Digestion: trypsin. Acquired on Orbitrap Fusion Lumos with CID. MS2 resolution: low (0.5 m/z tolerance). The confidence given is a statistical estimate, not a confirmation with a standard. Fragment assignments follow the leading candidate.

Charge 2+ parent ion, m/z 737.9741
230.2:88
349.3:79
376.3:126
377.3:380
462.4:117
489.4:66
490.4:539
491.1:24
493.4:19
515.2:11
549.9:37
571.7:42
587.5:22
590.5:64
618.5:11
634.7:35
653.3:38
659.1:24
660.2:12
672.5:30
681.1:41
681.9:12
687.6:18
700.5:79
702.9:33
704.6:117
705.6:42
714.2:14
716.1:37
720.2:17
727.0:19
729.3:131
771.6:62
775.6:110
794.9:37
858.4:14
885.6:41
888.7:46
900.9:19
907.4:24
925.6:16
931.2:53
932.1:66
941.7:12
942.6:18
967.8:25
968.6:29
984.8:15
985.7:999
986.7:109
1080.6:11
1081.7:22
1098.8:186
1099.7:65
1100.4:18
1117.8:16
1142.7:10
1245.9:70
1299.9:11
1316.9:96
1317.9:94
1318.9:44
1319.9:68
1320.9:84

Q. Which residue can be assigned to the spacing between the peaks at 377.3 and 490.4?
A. Peak-to-peak difference 113.1; matches leucine or isoleucine (L/I), residue mass 113.1.

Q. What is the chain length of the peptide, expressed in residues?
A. Length: 9 residues.

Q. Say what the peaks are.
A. {"985.7": "y7", "490.4": "b2", "377.3": "b1", "1098.8": "y8", "729.3": "precursor-H2O++", "376.3": "y1", "704.6": "y4", "462.4": "a2", "775.6": "y5", "349.3": "a1", "700.5": "b4", "489.4": "y2", "590.5": "y3", "771.6": "b5", "888.7": "y6", "705.6": "y4 M+1", "885.6": "b6", "549.9": "y8++", "672.5": "a4", "967.8": "y7-H2O", "587.5": "b3"}

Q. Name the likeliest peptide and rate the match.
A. (tmt)-FLPLANTLK(tmt) (very high, 99%)